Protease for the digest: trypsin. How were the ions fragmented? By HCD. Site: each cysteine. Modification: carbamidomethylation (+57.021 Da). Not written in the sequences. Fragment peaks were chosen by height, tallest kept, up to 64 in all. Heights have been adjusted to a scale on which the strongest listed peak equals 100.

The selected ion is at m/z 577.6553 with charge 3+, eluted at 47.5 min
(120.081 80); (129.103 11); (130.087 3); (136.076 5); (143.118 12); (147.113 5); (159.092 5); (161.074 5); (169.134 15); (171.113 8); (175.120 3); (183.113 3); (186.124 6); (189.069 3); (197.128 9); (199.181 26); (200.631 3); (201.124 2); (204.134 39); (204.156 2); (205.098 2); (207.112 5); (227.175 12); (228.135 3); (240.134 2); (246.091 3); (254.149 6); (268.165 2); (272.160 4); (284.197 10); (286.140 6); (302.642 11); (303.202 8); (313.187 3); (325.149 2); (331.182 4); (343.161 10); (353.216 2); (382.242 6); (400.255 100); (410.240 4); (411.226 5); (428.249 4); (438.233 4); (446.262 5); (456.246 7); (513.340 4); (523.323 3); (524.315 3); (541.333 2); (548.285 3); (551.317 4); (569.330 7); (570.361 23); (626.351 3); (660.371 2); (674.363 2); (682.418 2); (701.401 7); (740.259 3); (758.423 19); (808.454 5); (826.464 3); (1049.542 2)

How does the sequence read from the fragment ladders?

Neutral precursor mass: 1729.944 Da, from m/z 577.6553 at charge 3+.

y-ion ladder, read starting at the C-terminus, from H2O plus a proton (19.018):
y1 147.113: +128.095 = K
y2 204.134: +57.021 = G
y3 303.202: +99.068 = V
y4 400.255: +97.053 = P
y5 513.340: +113.085 = L/I
y6 570.361: +57.021 = G
y7 701.401: +131.040 = M
y8 758.423: +57.022 = G
y? 1049.542: +291.119 = perhaps Q + Y (order unknown)
Mass difference, last y ion to MH+: 681.41 = a stretch of undetermined residues

b ladder, read from the N-terminal end, beginning with a proton (1.007):
b2 227.175: +226.168 = a mass that would fit L/I + L/I
b3 284.197: +57.022 = G
b? 569.330: +285.133 = perhaps E + R, or V + W (order unknown)
b? 682.418: +113.088 = L/I
b? 826.464: +144.046 = perhaps G + S (order unknown)

From b 826.464, y 758.423 and the neutral mass: 147.07 = F

Sequence with mass gaps: (226.168 Da)G(285.133 Da)L(144.046 Da)FGMGLPVGK. Mass does not tell L from I, so L stands for either.

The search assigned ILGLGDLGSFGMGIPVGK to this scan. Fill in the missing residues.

226.168 Da is IL, whose residues add up to 226.168.
285.133 Da is LGD, whose residues add up to 285.132.
144.046 Da is GS, whose residues add up to 144.053.
The peptide's calculated mass is 1729.944 Da.

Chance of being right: 0.95
Fragment assignments:
  120.081 immonium F
  129.103 y1-H2O
  130.087 y1-NH3
  143.118 int. LG-CO
  147.113 y1
  161.074 int. GM-CO
  169.134 int. PV-CO
  171.113 int. LG
  186.124 y2-H2O
  189.069 int. GM
  197.128 int. PV
  199.181 a2
  200.631 y4++
  204.134 y2
  205.098 int. FG
  227.175 b2
  228.135 int. GLG
  246.091 int. GMG
  254.149 int. PVG
  268.165 int. GIP
  284.197 b3
  286.140 int. LGD
  303.202 y3
  343.161 int. GLGD
  382.242 y4-H2O
  400.255 y4
  513.340 y5
  541.333 a6
  551.317 b6-H2O
  569.330 b6
  570.361 y6
  682.418 b7
  701.401 y7
  758.423 y8
  808.454 b9-H2O
  826.464 b9
  1049.542 y11